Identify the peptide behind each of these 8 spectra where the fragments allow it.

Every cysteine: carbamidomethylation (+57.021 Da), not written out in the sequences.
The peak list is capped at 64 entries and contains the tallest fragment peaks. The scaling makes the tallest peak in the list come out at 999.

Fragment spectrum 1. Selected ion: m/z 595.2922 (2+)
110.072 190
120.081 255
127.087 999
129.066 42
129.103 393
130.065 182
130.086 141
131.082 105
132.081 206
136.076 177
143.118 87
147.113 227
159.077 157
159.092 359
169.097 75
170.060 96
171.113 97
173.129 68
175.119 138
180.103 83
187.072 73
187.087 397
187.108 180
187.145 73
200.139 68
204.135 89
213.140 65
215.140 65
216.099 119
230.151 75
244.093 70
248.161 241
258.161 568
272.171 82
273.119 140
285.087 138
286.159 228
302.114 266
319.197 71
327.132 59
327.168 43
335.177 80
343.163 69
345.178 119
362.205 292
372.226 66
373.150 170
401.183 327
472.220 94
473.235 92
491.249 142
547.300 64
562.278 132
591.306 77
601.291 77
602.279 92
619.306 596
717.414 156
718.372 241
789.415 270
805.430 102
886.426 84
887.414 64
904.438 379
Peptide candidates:
1. VWDAVGAENTK: high
Chemical formula: C52H80N14O18
Mass error: -6.4 ppm
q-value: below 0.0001
From protein: WD repeat containing protein 2 (NCU03944, Q7RZB7)
Species: Neurospora crassa
Neutral mass: 1188.570 Da
Residues the ladder does not order: V1-W2
Fragment ions:
110.072 190 unassigned
120.081 255 unassigned
127.087 999 unassigned
129.066 42 internal GA
129.103 393 y1-H2O
130.065 182 unassigned
130.086 141 y1-NH3
131.082 105 unassigned
132.081 206 unassigned
136.076 177 unassigned
143.118 87 internal AV-CO
147.113 227 y1
159.077 157 internal DA-CO
159.092 359 immonium W
169.097 75 unassigned
170.060 96 unassigned
171.113 97 internal AV
173.129 68 unassigned
175.119 138 unassigned
180.103 83 unassigned
187.072 73 internal DA
187.087 397 unassigned
187.108 180 unassigned
187.145 73 unassigned
200.139 68 unassigned
204.135 89 unassigned
213.140 65 unassigned
215.140 65 unassigned
216.099 119 internal NT
230.151 75 y2-H2O
244.093 70 internal EN
248.161 241 y2
258.161 568 a2
272.171 82 unassigned
273.119 140 unassigned
285.087 138 unassigned
286.159 228 b2
302.114 266 internal WD
319.197 71 unassigned
327.132 59 unassigned
327.168 43 unassigned
335.177 80 unassigned
343.163 69 internal DAVG
345.178 119 y3-NH3
362.205 292 y3
372.226 66 unassigned
373.150 170 internal WDA
401.183 327 b3
472.220 94 b4
473.235 92 y4-H2O
491.249 142 y4
547.300 64 unassigned
562.278 132 y5
591.306 77 unassigned
601.291 77 y6-H2O
602.279 92 y6-NH3
619.306 596 y6
717.414 156 unassigned
718.372 241 y7
789.415 270 y8
805.430 102 unassigned
886.426 84 y9-H2O
887.414 64 y9-NH3
904.438 379 y9

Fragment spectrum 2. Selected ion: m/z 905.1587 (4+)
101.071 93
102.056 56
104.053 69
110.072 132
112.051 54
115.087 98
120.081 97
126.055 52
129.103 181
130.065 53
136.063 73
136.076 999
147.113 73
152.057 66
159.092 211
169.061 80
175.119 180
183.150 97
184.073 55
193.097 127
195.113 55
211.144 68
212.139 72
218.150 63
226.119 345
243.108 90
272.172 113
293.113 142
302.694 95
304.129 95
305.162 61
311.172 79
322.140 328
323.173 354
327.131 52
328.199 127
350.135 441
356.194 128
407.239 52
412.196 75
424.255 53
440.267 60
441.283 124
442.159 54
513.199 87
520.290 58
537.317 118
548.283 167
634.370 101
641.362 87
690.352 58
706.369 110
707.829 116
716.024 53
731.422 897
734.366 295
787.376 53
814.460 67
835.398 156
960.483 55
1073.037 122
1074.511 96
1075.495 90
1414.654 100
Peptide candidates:
1. [Acetyl]-SGYYEPPQPQWPPAGGQVSGWEHQT[Phospho]PPPPPAR: moderate
2. [Acetyl]-SGYYEPPQPQWPPAGGQVS[Phospho]GWEHQTPPPPPAR: very low
These differ only in where the modification sits.
From protein: Uncharacterized protein (NCU00541, V5IQL3)
Species: Neurospora crassa
Neutral mass: 3616.606 Da
Fragment ions (best match):
101.071 93 immonium Q
102.056 56 a1
104.053 69 unassigned
110.072 132 immonium H
112.051 54 unassigned
115.087 98 unassigned
120.081 97 unassigned
126.055 52 unassigned
129.103 181 unassigned
130.065 53 unassigned
136.063 73 unassigned
136.076 999 immonium Y
147.113 73 unassigned
152.057 66 unassigned
159.092 211 immonium W
169.061 80 b2-H2O
175.119 180 y1
183.150 97 unassigned
184.073 55 unassigned
193.097 127 unassigned
195.113 55 internal PP
211.144 68 unassigned
212.139 72 unassigned
218.150 63 unassigned
226.119 345 internal PQ
243.108 90 internal GGQ
272.172 113 unassigned
293.113 142 internal YE
302.694 95 unassigned
304.129 95 unassigned
305.162 61 unassigned
311.172 79 unassigned
322.140 328 a3
323.173 354 internal PPQ
327.131 52 unassigned
328.199 127 unassigned
350.135 441 b3
356.194 128 unassigned
407.239 52 unassigned
412.196 75 internal PQW
424.255 53 unassigned
440.267 60 y4
441.283 124 unassigned
442.159 54 unassigned
513.199 87 b4
520.290 58 y5-NH3
537.317 118 y5
548.283 167 internal PPQPQ
634.370 101 y6
641.362 87 unassigned
690.352 58 unassigned
706.369 110 unassigned
707.829 116 unassigned
716.024 53 unassigned
731.422 897 y7
734.366 295 internal PPQPQW
787.376 53 unassigned
814.460 67 y8-H3PO4
835.398 156 unassigned
960.483 55 unassigned
1073.037 122 y21-H3PO4^2
1074.511 96 unassigned
1075.495 90 unassigned
1414.654 100 unassigned

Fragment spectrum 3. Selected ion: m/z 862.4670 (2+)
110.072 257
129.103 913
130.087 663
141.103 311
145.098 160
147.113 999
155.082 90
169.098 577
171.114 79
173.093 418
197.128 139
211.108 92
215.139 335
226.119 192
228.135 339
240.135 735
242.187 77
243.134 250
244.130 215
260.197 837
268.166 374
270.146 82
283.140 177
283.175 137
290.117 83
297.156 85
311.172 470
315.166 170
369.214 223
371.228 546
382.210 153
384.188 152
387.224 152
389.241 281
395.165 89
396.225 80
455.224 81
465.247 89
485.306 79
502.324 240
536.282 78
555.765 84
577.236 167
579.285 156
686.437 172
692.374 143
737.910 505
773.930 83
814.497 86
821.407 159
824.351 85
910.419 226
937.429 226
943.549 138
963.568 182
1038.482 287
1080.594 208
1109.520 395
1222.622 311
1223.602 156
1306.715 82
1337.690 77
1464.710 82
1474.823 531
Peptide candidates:
1. ATLTEQHEQALIELK: very high
Chemical formula: C75H126N20O26
Mass error: +2.5 ppm
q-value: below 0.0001
From protein: ELK domain-containing protein (NCU04826, Q7S6K9)
Species: Neurospora crassa
Neutral mass: 1722.919 Da
Residues the ladder does not order: A1-T2, L3-T4, E5-Q6
Fragment ions:
110.072 257 immonium H
129.103 913 y1-H2O
130.087 663 y1-NH3
141.103 311 unassigned
145.098 160 a2
147.113 999 y1
155.082 90 b2-H2O
169.098 577 unassigned
171.114 79 unassigned
173.093 418 b2
197.128 139 internal TL-H2O
211.108 92 unassigned
215.139 335 internal TL
226.119 192 unassigned
228.135 339 unassigned
240.135 735 unassigned
242.187 77 y2-H2O
243.134 250 internal IE
244.130 215 unassigned
260.197 837 y2
268.166 374 b3-H2O
270.146 82 unassigned
283.140 177 unassigned
283.175 137 unassigned
290.117 83 unassigned
297.156 85 unassigned
311.172 470 unassigned
315.166 170 unassigned
369.214 223 b4-H2O
371.228 546 y3-H2O
382.210 153 unassigned
384.188 152 unassigned
387.224 152 b4
389.241 281 y3
395.165 89 internal EQH
396.225 80 unassigned
455.224 81 unassigned
465.247 89 unassigned
485.306 79 y4-NH3
502.324 240 y4
536.282 78 unassigned
555.765 84 unassigned
577.236 167 unassigned
579.285 156 unassigned
686.437 172 y6
692.374 143 unassigned
737.910 505 unassigned
773.930 83 unassigned
814.497 86 y7
821.407 159 unassigned
824.351 85 unassigned
910.419 226 b8
937.429 226 unassigned
943.549 138 y8
963.568 182 unassigned
1038.482 287 b9
1080.594 208 y9
1109.520 395 b10
1222.622 311 b11
1223.602 156 unassigned
1306.715 82 unassigned
1337.690 77 y11
1464.710 82 b13
1474.823 531 unassigned

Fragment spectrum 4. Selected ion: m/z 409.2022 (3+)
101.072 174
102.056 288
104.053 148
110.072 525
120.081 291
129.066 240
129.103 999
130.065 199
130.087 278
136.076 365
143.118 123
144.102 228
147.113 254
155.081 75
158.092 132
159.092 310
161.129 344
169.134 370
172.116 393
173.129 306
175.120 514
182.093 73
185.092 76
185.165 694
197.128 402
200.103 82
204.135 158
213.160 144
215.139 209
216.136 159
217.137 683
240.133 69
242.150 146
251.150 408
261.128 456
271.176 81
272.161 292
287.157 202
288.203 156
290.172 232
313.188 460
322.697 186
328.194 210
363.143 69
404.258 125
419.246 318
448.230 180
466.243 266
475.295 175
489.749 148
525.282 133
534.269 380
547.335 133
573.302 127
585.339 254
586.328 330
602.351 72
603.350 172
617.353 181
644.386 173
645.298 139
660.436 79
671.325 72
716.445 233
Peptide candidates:
1. LHTNPEDMIR: high
Chemical formula: C51H84N16O17S
Mass error: -6.0 ppm
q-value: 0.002
From protein: Branched-chain-amino-acid aminotransferase (NCU04292, Q1K779)
Species: Neurospora crassa
Neutral mass: 1224.585 Da
Residues the ladder does not order: L1-H2, T3-N4, P5-E6
Fragment ions:
101.072 174 unassigned
102.056 288 immonium E
104.053 148 immonium M
110.072 525 immonium H
120.081 291 unassigned
129.066 240 unassigned
129.103 999 unassigned
130.065 199 unassigned
130.087 278 unassigned
136.076 365 unassigned
143.118 123 unassigned
144.102 228 unassigned
147.113 254 unassigned
155.081 75 unassigned
158.092 132 y1-NH3
159.092 310 unassigned
161.129 344 unassigned
169.134 370 unassigned
172.116 393 unassigned
173.129 306 unassigned
175.120 514 y1
182.093 73 unassigned
185.092 76 unassigned
185.165 694 unassigned
197.128 402 unassigned
200.103 82 unassigned
204.135 158 unassigned
213.160 144 unassigned
215.139 209 unassigned
216.136 159 unassigned
217.137 683 unassigned
240.133 69 unassigned
242.150 146 unassigned
251.150 408 b2
261.128 456 unassigned
271.176 81 y2-NH3
272.161 292 unassigned
287.157 202 unassigned
288.203 156 y2
290.172 232 unassigned
313.188 460 unassigned
322.697 186 unassigned
328.194 210 unassigned
363.143 69 unassigned
404.258 125 unassigned
419.246 318 y3
448.230 180 b4-H2O
466.243 266 b4
475.295 175 unassigned
489.749 148 unassigned
525.282 133 unassigned
534.269 380 y4
547.335 133 unassigned
573.302 127 unassigned
585.339 254 unassigned
586.328 330 unassigned
602.351 72 unassigned
603.350 172 unassigned
617.353 181 unassigned
644.386 173 unassigned
645.298 139 y5-H2O
660.436 79 unassigned
671.325 72 unassigned
716.445 233 unassigned

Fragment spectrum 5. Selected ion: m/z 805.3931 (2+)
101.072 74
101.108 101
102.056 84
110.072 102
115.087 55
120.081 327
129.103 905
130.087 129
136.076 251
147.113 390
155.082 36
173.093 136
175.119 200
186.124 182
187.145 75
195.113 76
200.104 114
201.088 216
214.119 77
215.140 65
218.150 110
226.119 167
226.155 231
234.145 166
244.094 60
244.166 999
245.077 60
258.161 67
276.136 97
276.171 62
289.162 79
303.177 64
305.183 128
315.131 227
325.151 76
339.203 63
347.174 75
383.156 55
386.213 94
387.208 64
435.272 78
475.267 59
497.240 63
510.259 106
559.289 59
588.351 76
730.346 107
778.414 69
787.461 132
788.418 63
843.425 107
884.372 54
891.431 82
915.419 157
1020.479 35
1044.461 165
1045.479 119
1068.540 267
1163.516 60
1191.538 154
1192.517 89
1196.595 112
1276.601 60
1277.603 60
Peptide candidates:
1. AENVGAPQLGYYEAK: very high
Chemical formula: C72H108N18O24
Mass error: -4.2 ppm
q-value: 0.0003
From protein: Large ribosomal subunit protein uL3m (mrpl9, Q1K8T6)
Species: Neurospora crassa
Neutral mass: 1608.772 Da
Residues the ladder does not order: A1-E2, G5-A6, P7-Q8, G10-Y11, Y12-E13
Fragment ions:
101.072 74 immonium Q
101.108 101 immonium K
102.056 84 immonium E
110.072 102 unassigned
115.087 55 unassigned
120.081 327 unassigned
129.103 905 y1-H2O
130.087 129 y1-NH3
136.076 251 immonium Y
147.113 390 y1
155.082 36 unassigned
173.093 136 a2
175.119 200 unassigned
186.124 182 unassigned
187.145 75 unassigned
195.113 76 unassigned
200.104 114 unassigned
201.088 216 b2
214.119 77 unassigned
215.140 65 unassigned
218.150 110 y2
226.119 167 internal GAP
226.155 231 unassigned
234.145 166 unassigned
244.094 60 unassigned
244.166 999 unassigned
245.077 60 unassigned
258.161 67 unassigned
276.136 97 unassigned
276.171 62 unassigned
289.162 79 unassigned
303.177 64 unassigned
305.183 128 unassigned
315.131 227 b3
325.151 76 unassigned
339.203 63 internal PQL
347.174 75 unassigned
383.156 55 unassigned
386.213 94 unassigned
387.208 64 unassigned
435.272 78 unassigned
475.267 59 unassigned
497.240 63 internal LGYY
510.259 106 y4
559.289 59 internal PQLGY
588.351 76 unassigned
730.346 107 y6
778.414 69 unassigned
787.461 132 unassigned
788.418 63 unassigned
843.425 107 y7
884.372 54 unassigned
891.431 82 unassigned
915.419 157 unassigned
1020.479 35 unassigned
1044.461 165 unassigned
1045.479 119 unassigned
1068.540 267 y9
1163.516 60 unassigned
1191.538 154 unassigned
1192.517 89 unassigned
1196.595 112 y11
1276.601 60 unassigned
1277.603 60 unassigned

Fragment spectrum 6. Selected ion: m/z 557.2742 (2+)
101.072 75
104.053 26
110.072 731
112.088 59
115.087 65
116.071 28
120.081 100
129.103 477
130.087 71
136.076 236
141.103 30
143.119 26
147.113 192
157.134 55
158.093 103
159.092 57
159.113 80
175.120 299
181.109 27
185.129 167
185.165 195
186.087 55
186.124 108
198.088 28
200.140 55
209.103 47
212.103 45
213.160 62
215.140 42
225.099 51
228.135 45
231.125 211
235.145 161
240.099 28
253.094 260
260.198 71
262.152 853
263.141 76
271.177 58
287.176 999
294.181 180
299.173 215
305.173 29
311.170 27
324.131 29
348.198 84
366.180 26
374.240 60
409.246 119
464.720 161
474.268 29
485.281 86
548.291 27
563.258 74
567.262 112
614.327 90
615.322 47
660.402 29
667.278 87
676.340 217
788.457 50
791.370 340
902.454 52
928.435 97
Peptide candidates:
1. GKHDLWDSR: very high
Chemical formula: C48H72N16O15
Mass error: -2.2 ppm
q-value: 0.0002
From protein: 1,4-alpha-glucan-branching enzyme (NCU05429, V5IQZ6)
Species: Neurospora crassa
Neutral mass: 1112.534 Da
Residues the ladder does not order: G1-K2, W6-D7
Fragment ions:
101.072 75 unassigned
104.053 26 unassigned
110.072 731 immonium H
112.088 59 immonium R-NH3
115.087 65 unassigned
116.071 28 unassigned
120.081 100 unassigned
129.103 477 unassigned
130.087 71 unassigned
136.076 236 unassigned
141.103 30 unassigned
143.119 26 unassigned
147.113 192 unassigned
157.134 55 unassigned
158.093 103 y1-NH3
159.092 57 immonium W
159.113 80 unassigned
175.120 299 y1
181.109 27 unassigned
185.129 167 unassigned
185.165 195 unassigned
186.087 55 unassigned
186.124 108 b2
198.088 28 unassigned
200.140 55 unassigned
209.103 47 unassigned
212.103 45 unassigned
213.160 62 unassigned
215.140 42 unassigned
225.099 51 unassigned
228.135 45 unassigned
231.125 211 unassigned
235.145 161 unassigned
240.099 28 unassigned
253.094 260 unassigned
260.198 71 unassigned
262.152 853 y2
263.141 76 unassigned
271.177 58 unassigned
287.176 999 unassigned
294.181 180 unassigned
299.173 215 unassigned
305.173 29 b3-H2O
311.170 27 unassigned
324.131 29 unassigned
348.198 84 unassigned
366.180 26 internal HDL
374.240 60 unassigned
409.246 119 unassigned
464.720 161 y7^2
474.268 29 unassigned
485.281 86 unassigned
548.291 27 unassigned
563.258 74 y4
567.262 112 unassigned
614.327 90 unassigned
615.322 47 unassigned
660.402 29 unassigned
667.278 87 unassigned
676.340 217 y5
788.457 50 unassigned
791.370 340 y6
902.454 52 unassigned
928.435 97 y7

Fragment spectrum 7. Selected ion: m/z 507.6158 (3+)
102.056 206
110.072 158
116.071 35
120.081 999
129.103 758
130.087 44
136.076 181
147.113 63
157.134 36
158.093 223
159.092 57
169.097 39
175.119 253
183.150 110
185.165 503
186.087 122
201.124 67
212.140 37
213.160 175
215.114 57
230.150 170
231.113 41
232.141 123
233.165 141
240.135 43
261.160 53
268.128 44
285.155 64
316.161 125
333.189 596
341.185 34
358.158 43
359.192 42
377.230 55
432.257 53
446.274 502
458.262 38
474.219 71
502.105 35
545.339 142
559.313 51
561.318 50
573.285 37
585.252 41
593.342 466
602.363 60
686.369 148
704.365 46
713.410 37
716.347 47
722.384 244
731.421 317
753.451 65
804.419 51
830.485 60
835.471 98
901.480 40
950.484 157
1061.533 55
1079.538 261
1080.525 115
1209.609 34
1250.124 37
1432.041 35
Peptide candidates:
1. IVTKEDIEFLTGR: very high
Chemical formula: C68H113N17O22
Mass error: +0.6 ppm
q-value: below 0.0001
From protein: Matrix AAA protease MAP-1 (map-1, Q7RVQ0)
Species: Neurospora crassa
Neutral mass: 1519.826 Da
Residues the ladder does not order: I1-V2, T3-K4, E5-D6
Fragment ions:
102.056 206 immonium E
110.072 158 unassigned
116.071 35 unassigned
120.081 999 immonium F
129.103 758 unassigned
130.087 44 unassigned
136.076 181 unassigned
147.113 63 unassigned
157.134 36 unassigned
158.093 223 y1-NH3
159.092 57 unassigned
169.097 39 unassigned
175.119 253 y1
183.150 110 unassigned
185.165 503 a2
186.087 122 unassigned
201.124 67 internal VT
212.140 37 internal TK-H2O
213.160 175 b2
215.114 57 y2-NH3
230.150 170 internal TK
231.113 41 unassigned
232.141 123 y2
233.165 141 internal FL-CO
240.135 43 unassigned
261.160 53 internal FL
268.128 44 unassigned
285.155 64 unassigned
316.161 125 y3-NH3
333.189 596 y3
341.185 34 internal TKE-H2O
358.158 43 unassigned
359.192 42 internal TKE
377.230 55 unassigned
432.257 53 unassigned
446.274 502 y4
458.262 38 internal VTKE
474.219 71 internal TKED
502.105 35 unassigned
545.339 142 unassigned
559.313 51 unassigned
561.318 50 unassigned
573.285 37 unassigned
585.252 41 unassigned
593.342 466 y5
602.363 60 unassigned
686.369 148 b6
704.365 46 unassigned
713.410 37 unassigned
716.347 47 unassigned
722.384 244 y6
731.421 317 unassigned
753.451 65 unassigned
804.419 51 unassigned
830.485 60 unassigned
835.471 98 y7
901.480 40 unassigned
950.484 157 unassigned
1061.533 55 y9-H2O
1079.538 261 y9
1080.525 115 unassigned
1209.609 34 unassigned
1250.124 37 unassigned
1432.041 35 unassigned

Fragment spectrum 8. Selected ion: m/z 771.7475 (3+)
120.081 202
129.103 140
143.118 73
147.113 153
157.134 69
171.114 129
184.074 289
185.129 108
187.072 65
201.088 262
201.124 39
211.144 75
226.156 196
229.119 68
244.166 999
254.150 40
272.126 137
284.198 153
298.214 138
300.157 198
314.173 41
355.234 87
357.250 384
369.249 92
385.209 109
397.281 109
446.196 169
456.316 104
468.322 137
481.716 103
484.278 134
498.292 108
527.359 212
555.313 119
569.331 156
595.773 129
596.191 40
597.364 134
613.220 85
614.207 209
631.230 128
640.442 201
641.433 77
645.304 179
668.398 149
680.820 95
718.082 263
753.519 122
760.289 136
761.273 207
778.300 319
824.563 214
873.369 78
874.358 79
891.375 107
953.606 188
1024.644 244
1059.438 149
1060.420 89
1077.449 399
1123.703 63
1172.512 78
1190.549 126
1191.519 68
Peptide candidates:
1. QNGSEDFLADLVAEAILAVLPK: very high
Chemical formula: C104H169N25O34
Mass error: -2.5 ppm
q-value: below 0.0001
From protein: T-complex protein 1 subunit theta (NCU07567, Q7S1Y6)
Species: Neurospora crassa
Neutral mass: 2312.221 Da
Residues the ladder does not order: Q1-D6, A9-D10
Fragment ions:
120.081 202 immonium F
129.103 140 y1-H2O
143.118 73 internal VA-CO
147.113 153 y1
157.134 69 internal LA-CO
171.114 129 internal VA
184.074 289 unassigned
185.129 108 internal LA
187.072 65 internal AD
201.088 262 internal AE
201.124 39 internal DL-CO
211.144 75 internal LP
226.156 196 y2-H2O
229.119 68 internal DL
244.166 999 y2
254.150 40 unassigned
272.126 137 internal AEA
284.198 153 internal LVA
298.214 138 internal AIL
300.157 198 internal LAD
314.173 41 internal EAI
355.234 87 unassigned
357.250 384 y3
369.249 92 internal AILA
385.209 109 internal AEAI
397.281 109 internal ILAV
446.196 169 unassigned
456.316 104 y4
468.322 137 unassigned
481.716 103 unassigned
484.278 134 unassigned
498.292 108 unassigned
527.359 212 y5
555.313 119 unassigned
569.331 156 unassigned
595.773 129 unassigned
596.191 40 unassigned
597.364 134 unassigned
613.220 85 b6-H2O
614.207 209 b6-NH3
631.230 128 b6
640.442 201 y6
641.433 77 unassigned
645.304 179 unassigned
668.398 149 unassigned
680.820 95 unassigned
718.082 263 unassigned
753.519 122 y7
760.289 136 b7-H2O
761.273 207 b7-NH3
778.300 319 b7
824.563 214 y8
873.369 78 b8-H2O
874.358 79 b8-NH3
891.375 107 b8
953.606 188 y9
1024.644 244 y10
1059.438 149 b10-H2O
1060.420 89 b10-NH3
1077.449 399 b10
1123.703 63 y11
1172.512 78 b11-H2O
1190.549 126 b11
1191.519 68 unassigned

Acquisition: The sample under study is from Neurospora crassa. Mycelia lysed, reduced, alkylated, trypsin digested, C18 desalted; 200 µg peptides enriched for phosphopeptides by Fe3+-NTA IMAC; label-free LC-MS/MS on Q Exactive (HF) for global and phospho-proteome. The proteins had been digested by trypsin.